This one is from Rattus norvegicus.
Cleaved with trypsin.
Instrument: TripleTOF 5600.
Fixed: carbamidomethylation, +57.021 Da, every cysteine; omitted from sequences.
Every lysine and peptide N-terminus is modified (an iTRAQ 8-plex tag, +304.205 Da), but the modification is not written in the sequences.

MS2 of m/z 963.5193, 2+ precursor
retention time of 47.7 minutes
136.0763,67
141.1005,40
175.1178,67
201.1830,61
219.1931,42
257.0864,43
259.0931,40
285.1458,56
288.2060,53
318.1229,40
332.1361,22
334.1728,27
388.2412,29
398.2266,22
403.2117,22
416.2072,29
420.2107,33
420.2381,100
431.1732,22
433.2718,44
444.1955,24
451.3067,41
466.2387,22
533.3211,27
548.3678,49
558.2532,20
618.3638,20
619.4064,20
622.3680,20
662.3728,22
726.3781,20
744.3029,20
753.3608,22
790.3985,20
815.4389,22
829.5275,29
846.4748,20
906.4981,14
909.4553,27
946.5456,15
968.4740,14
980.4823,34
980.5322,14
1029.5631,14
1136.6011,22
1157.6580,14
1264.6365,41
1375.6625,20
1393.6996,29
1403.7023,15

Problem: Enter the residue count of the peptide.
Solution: 15 residues.

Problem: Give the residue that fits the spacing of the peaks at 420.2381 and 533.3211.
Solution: The separation is 113.0830, consistent with leucine or isoleucine (L/I) at residue mass 113.0841.

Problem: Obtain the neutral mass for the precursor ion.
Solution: 1925.024 Da, calculated as (m/z − 1.00728) × 2.

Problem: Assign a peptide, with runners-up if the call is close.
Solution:
1. DLEQGVAGAYGLLCR 0.99

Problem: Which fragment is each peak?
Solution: 136.0763 -> imm. Y, 175.1178 -> y1, 318.1229 -> y2-NH3, 334.1728 -> YGL internal, 420.2381 -> b1, 533.3211 -> b2, 662.3728 -> b3, 909.4553 -> y8, 980.4823 -> y9, 1136.6011 -> y11, 1264.6365 -> y12, 1375.6625 -> y13-H2O, 1393.6996 -> y13

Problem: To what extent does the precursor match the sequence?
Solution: The calculated value is m/z 963.5065, and the resulting error is +13.3 ppm.

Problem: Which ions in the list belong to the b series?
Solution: b1, b2 and b3.

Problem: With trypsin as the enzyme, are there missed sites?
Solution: There are none.